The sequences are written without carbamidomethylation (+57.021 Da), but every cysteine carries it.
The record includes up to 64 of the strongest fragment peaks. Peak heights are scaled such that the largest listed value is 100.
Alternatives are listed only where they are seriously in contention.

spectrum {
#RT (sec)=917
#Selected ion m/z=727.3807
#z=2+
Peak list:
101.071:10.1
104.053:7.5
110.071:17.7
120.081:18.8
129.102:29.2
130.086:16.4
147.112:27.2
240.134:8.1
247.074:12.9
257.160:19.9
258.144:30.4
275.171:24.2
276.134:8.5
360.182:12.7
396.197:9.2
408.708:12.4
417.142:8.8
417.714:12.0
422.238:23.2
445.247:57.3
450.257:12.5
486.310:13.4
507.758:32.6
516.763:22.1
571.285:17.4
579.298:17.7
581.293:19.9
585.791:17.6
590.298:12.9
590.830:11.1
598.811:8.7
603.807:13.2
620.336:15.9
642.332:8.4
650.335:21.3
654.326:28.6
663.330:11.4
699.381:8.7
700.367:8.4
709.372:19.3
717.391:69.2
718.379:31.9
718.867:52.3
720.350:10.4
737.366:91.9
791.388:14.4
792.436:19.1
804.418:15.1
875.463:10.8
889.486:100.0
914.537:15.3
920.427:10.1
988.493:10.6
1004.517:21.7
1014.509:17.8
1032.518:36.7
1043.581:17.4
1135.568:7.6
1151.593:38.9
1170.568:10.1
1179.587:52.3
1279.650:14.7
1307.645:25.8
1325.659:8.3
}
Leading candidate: GRVHEASPPTFQK
How sure: 0.99
PTMs: none | Monoisotopic mass: 1452.7474 Da | Bond coverage: 9 of 12 | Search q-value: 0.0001 | Source protein: Myomesin-1 (MYOM1, P52179)
Labelled peaks: 147.11 is y1+ | 275.17 is y2+ | 422.24 is y3+ | 620.34 is y5+ | 717.39 is y6+ | 804.42 is y7+ | 875.46 is y8+ | 571.29 is y10++ | 450.26 is b4+ | 579.30 is b5+ | 650.34 is b6+ | 737.37 is b7+ | 417.71 is b8++ | 1032.52 is b10+ | 516.76 is b10++ | 1179.59 is b11+ | 590.30 is b11++ | 1307.65 is b12+ | 654.33 is b12++ | 129.10 is y1-H2O+ | 130.09 is y1-NH3+ | 257.16 is y2-H2O+ | 258.14 is y2-NH3+ | 699.38 is y6-H2O+ | 700.37 is y6-NH3+ | 360.18 is b7-H2O++ | 408.71 is b8-H2O++ | 1014.51 is b10-H2O+ | 507.76 is b10-H2O++ | 581.29 is b11-H2O++ | 709.37 is a7+ | 1151.59 is a11+ | 1279.65 is a12+ | 718.38 is parent-H2O++ | 718.87 is parent-NH3++ | 276.13 is int. FQ | 101.07 is imm(Q) | 110.07 is imm(H) | 120.08 is imm(F)

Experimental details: Sample from Homo sapiens. Recorded for this sample: material: right atrium biopsy; clinical group: mitral valve regurgitation; fraction: 4. For digestion, trypsin was used. Spectra from Q Exactive, fragmentation method HCD.